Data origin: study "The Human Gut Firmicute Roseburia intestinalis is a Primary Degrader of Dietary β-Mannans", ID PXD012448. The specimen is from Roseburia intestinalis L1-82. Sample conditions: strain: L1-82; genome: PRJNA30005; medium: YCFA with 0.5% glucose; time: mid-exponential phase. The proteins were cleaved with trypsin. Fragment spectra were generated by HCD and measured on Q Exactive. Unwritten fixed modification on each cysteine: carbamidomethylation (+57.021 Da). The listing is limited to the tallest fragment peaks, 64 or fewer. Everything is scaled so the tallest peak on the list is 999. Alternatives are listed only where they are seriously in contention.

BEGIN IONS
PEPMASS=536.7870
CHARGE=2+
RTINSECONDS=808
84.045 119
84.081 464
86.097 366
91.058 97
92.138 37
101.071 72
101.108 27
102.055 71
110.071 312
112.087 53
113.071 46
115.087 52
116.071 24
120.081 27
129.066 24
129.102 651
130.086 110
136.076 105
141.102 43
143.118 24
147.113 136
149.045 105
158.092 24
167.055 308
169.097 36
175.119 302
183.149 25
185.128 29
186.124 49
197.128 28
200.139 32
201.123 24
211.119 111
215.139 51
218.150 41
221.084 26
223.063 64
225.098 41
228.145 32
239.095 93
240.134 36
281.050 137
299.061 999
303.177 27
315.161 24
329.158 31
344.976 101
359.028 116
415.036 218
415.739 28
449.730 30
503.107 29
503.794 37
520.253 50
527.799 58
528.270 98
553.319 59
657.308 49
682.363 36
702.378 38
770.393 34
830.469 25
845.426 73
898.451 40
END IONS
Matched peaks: y1 175.119 | y2 303.177 | y4 553.319 | y5 682.363 | y6 845.426 | b2 228.145 | b4 520.253 | b5 657.308 | b5^2 329.158 | b6 770.393 | b7 898.451 | b7^2 449.730 | y1-NH3 158.092 | b2-NH3 211.119 | parent-NH3^2 528.270 | E-H2O immonium 84.045 | L/I immonium 86.097 | Q immonium 101.071 | E immonium 102.055 | H immonium 110.071 | R-NH3 immonium 112.087 | Y immonium 136.076
Candidates:
- ARYEHLQR [almost certain]
Modified residues: none
Precursor error: +1.9 ppm
Intensity explained: 31%
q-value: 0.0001
Protein match: Pyruvate:ferredoxin oxidoreductase (nifJ, C7GD83)
Residues: 1168-1175
Protein's organism: Roseburia intestinalis
Measured neutral mass: 1071.559 Da